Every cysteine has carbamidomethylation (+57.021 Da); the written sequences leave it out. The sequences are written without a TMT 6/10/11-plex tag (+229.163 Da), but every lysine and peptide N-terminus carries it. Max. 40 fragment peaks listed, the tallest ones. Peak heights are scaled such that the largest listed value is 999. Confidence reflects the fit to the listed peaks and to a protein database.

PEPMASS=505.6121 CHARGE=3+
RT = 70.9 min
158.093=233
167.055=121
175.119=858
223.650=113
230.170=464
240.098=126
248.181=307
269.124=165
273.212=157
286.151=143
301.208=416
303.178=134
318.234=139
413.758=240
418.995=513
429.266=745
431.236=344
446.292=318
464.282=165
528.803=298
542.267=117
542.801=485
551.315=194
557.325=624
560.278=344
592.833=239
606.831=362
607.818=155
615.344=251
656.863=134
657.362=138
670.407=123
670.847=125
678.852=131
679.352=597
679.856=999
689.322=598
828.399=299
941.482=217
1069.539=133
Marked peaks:
- 158.093: y1-NH3
- 175.119: y1
- 230.170: whole tag
- 273.212: a1
- 286.151: y2-NH3
- 301.208: b1
- 303.178: y2
- 413.758: b5++
- 429.266: b2
- 431.236: y3
- 542.267: y4-H2O
- 542.801: b7++
- 557.325: b3
- 560.278: y4
- 606.831: b8++
- 607.818: y9++
- 670.407: b4
- 689.322: y5
- 828.399: y6-NH3
- 941.482: y7-NH3
- 1069.539: y8-NH3
Hits: {"AQQLREEQQR": 0.99}
Molecular formula: C59[13C]4H108N21[15N]O21; Monoisotopic mass: 1513.8164 Da; Mass error: -1.3 ppm; Backbone bonds with an ion: 9 of 9; Protein match: Plectin (PLEC, Q15149); Location: 2664-2673; Organism: Homo sapiens; Observed mass: 1513.814 Da; Stretches of unproven order: none

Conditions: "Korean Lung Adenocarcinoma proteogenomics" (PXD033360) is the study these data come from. The biological source of the sample is Homo sapiens. Experimental condition: material: lung tissue; clinical group: never-smoker lung adenocarcinoma without EGFR or ALK alteration; extract: tryptic peptides, high-pH reversed-phase fraction, global proteome; fraction: 19. Proteolysis: trypsin. Acquired on Q Exactive with HCD.